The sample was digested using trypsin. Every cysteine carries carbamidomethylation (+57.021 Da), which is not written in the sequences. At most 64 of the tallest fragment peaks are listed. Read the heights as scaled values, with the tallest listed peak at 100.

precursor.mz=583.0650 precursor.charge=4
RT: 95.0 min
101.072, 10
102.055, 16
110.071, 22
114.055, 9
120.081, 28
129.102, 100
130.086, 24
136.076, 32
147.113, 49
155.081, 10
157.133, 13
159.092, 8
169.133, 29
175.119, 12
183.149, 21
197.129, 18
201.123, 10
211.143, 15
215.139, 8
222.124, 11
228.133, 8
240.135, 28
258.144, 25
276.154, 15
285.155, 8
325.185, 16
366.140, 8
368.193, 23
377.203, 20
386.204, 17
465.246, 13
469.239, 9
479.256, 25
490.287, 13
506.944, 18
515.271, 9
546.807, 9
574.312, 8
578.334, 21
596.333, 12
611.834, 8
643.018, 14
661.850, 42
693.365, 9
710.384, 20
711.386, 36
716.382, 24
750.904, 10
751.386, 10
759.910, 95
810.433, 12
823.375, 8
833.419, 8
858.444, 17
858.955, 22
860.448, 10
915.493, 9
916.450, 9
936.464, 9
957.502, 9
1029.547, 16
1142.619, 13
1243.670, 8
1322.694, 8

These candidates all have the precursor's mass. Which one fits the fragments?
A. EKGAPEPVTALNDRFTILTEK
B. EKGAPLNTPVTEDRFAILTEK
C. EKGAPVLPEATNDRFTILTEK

B
The counts of b and y ions that match are 6 for A, 15 for B and 6 for C.

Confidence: 0.99
Labelled peaks: 102.055 a1, 120.081 imm F, 129.102 y1-18, 130.086 y1-17, 147.113 y1, 169.133 internal-PV-28, 183.149 internal-PL-28, 197.129 internal-PV, 201.123 internal-VT, 211.143 internal-PL, 215.139 internal-LT, 228.133 internal-LN, 240.135 b2-18, 258.144 b2, 276.154 y2, 325.185 internal-PLN, 368.193 b4-18, 377.203 y3, 386.204 b4, 465.246 b5-18, 490.287 y4, 506.944 y13^3, 546.807 y9^2, 578.334 b6-18, 596.333 b6, 661.850 y11^2, 710.384 b7, 711.386 y12^2, 750.904 y13-18^2, 759.910 y13^2, 810.433 y14^2, 858.444 y15-18^2, 915.493 y16-17^2, 1322.694 y11